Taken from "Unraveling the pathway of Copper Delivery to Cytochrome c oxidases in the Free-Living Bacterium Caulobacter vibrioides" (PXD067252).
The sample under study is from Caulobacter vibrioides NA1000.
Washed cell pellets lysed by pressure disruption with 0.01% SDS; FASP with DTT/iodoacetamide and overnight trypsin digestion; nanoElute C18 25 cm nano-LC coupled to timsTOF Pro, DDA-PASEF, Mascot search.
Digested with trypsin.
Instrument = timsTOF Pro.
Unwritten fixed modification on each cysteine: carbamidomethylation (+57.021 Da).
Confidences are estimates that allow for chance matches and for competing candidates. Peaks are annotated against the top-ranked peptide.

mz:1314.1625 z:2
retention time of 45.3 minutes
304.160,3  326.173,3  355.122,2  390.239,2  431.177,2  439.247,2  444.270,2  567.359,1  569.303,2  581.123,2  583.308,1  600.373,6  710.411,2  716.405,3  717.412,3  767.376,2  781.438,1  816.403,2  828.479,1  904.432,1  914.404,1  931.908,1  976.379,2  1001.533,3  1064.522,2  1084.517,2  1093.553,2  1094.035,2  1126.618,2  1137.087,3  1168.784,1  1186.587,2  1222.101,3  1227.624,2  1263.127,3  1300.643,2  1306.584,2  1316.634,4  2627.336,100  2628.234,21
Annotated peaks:
390.239 y4
600.373 y6
828.479 y8
1084.517 y20-H2O 2+
1093.553 y20 2+
1186.587 y22 2+
1222.101 y23 2+
2627.336 parent
ID: AIAVSPEVILM[Oxidation]DEPCSALDPIATAK
Conf.: 90%
Chemical formula: C114H191N27O39S2
Explained intensity: 58%
Backbone bonds with an ion: 6 of 24
Precursor neutral mass: 2626.310 Da